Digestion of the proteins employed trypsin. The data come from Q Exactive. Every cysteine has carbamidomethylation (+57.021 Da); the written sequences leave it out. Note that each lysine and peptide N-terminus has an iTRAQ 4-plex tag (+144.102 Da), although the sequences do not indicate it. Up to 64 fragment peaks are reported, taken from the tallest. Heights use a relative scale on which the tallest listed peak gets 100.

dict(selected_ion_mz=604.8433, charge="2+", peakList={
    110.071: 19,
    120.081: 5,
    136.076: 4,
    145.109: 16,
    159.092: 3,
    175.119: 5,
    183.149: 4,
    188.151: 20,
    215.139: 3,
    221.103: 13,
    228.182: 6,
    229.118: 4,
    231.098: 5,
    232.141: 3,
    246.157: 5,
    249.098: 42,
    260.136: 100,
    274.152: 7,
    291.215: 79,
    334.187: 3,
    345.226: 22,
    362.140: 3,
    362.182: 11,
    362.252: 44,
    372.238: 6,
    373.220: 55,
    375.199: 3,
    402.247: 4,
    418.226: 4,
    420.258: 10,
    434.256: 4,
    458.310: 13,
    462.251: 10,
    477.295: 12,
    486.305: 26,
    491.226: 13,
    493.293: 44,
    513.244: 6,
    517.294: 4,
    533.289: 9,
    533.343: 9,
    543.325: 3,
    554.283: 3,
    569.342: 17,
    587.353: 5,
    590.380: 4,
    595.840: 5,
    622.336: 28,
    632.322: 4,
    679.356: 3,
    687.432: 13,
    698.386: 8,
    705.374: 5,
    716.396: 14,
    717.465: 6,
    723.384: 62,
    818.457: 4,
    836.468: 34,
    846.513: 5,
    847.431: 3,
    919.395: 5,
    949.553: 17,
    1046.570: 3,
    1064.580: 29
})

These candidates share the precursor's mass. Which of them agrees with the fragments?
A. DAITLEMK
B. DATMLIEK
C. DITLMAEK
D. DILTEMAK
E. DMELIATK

It's D: DILTEMAK.

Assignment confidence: very high, 99%
Labelled peaks: 145.109 is tag ion, 215.139 is int. LT, 231.098 is int. TE, 232.141 is a1, 260.136 is b1, 291.215 is y1, 345.226 is a2, 362.140 is int. TEM, 362.252 is y2, 373.220 is b2, 458.310 is a3, 486.305 is b3, 493.293 is y3, 569.342 is b4-H2O, 587.353 is b4, 595.840 is prec-H2O²⁺, 622.336 is y4, 698.386 is b5-H2O, 705.374 is y5-H2O, 716.396 is b5, 723.384 is y5, 818.457 is y6-H2O, 836.468 is y6, 847.431 is b6, 949.553 is y7